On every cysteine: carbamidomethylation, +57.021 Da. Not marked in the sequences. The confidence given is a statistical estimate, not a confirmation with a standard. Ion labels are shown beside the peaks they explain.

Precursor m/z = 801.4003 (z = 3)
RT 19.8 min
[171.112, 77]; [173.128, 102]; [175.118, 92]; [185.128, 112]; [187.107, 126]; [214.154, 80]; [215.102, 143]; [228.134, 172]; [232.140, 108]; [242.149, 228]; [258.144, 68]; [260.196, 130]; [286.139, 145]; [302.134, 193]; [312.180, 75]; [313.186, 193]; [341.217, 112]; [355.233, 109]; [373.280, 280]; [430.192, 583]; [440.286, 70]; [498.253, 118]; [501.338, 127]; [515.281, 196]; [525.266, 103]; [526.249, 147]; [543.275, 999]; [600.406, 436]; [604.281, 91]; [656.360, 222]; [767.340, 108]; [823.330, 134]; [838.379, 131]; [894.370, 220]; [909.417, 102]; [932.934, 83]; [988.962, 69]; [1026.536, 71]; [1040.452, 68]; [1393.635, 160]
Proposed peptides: unknown
Neutral mass: 2401.179 Da

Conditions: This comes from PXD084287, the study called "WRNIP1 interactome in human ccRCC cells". Sample origin: Homo sapiens. WRNIP1 was immunoprecipitated from human clear cell renal cell carcinoma 786-O cells, treated with the proteasome inhibitor MG132, to identify its binding partners by mass spectrometry. Conditions of this sample: strain: 786-O; material: cell lysate immunoprecipitate; health: clear cell renal cell carcinoma; treatment: MG132; time: 6 h; extract: anti-WRNIP1 immunoprecipitation. Proteins were subjected to digestion with trypsin. Spectra from Q Exactive HF, fragmentation method HCD.